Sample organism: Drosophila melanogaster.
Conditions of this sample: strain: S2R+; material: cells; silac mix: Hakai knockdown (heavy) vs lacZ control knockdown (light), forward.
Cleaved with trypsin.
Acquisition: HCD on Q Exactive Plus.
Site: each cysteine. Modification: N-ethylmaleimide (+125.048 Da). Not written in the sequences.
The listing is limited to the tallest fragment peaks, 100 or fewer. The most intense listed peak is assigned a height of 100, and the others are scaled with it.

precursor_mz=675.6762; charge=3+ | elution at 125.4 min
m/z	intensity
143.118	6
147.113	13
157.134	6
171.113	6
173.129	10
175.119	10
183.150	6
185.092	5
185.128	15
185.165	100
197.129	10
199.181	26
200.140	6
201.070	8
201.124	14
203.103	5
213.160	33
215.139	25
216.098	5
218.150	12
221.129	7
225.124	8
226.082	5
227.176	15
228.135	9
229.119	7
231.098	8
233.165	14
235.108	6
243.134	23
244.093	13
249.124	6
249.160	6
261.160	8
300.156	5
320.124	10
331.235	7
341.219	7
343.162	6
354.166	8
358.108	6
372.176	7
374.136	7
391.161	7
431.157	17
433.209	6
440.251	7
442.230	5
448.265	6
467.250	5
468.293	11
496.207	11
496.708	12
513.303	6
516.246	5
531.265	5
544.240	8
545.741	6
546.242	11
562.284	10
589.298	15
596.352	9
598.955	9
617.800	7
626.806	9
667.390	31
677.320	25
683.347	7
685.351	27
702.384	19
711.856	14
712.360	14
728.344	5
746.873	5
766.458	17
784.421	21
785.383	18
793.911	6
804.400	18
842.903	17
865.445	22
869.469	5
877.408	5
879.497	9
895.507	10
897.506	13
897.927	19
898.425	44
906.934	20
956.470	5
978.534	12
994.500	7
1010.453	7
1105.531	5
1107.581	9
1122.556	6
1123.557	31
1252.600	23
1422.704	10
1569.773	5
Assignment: LVQDFGLECEVAQHLAK (0.99)
PTMs: only the fixed ones
Monoisotopic mass: 2024.0037 Da
Error: +1.5 ppm
Backbone bonds with an ion: 16 of 16
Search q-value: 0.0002
Organism: Drosophila melanogaster
Annotated peaks:
* 147.11 = y1
* 218.15 = y2
* 331.24 = y3
* 468.29 = y4
* 596.35 = y5
* 667.39 = y6
* 766.46 = y7
* 895.51 = y8
* 1123.56 = y9
* 562.28 = y9^2+
* 1252.60 = y10
* 626.81 = y10^2+
* 683.35 = y11^2+
* 1422.70 = y12
* 711.86 = y12^2+
* 1569.77 = y13
* 842.90 = y14^2+
* 906.93 = y15^2+
* 956.47 = y16^2+
* 213.16 = b2
* 341.22 = b3
* 200.14 = y2-H2O
* 201.12 = y2-NH3
* 617.80 = y10-H2O^2+
* 897.93 = y15-H2O^2+
* 898.43 = y15-NH3^2+
* 185.17 = a2
* 143.12 = internal GL-CO
* 157.13 = internal LA-CO
* 171.11 = internal GL
* 185.13 = internal LA
* 215.14 = internal LE-CO
* 216.10 = internal QD-CO
* 225.12 = internal LE-H2O
* 228.14 = internal VQ
* 229.12 = internal EV
* 243.13 = internal LE
* 244.09 = internal QD
* 300.16 = internal GLE
* 320.12 = internal DFG
* 343.16 = internal VQD
* 358.11 = internal EC
* 391.16 = internal QDF
* 433.21 = internal DFGL
* 712.36 = y12^2+ iso1